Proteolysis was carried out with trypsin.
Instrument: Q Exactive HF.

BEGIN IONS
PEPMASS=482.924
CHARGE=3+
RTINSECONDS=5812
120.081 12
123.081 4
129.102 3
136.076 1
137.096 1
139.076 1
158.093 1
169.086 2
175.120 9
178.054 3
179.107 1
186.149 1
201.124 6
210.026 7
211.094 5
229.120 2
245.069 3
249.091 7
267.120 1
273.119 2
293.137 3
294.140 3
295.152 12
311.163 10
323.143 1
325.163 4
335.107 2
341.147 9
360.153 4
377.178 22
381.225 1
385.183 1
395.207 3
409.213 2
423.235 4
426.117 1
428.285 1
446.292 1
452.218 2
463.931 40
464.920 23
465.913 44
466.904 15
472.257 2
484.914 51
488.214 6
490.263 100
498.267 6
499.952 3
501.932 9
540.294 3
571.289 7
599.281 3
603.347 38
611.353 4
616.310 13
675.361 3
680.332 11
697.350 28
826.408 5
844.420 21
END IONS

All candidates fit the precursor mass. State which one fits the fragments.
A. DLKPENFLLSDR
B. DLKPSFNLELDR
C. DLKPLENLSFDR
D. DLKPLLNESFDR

DLKPENFLLSDR, listed as A.

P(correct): 99%
Fragment matches:
175.120	y1
377.178	y3
490.263	y4
603.347	y5
229.120	b2
179.107	b3^2
697.350	b6
844.420	b7
158.093	y1-NH3
273.119	y2-NH3
360.153	y3-NH3
472.257	y4-H2O
680.332	b6-NH3
826.408	b7-H2O
201.124	a2
341.147	internal-PEN
488.214	internal-PENF
120.081	F immonium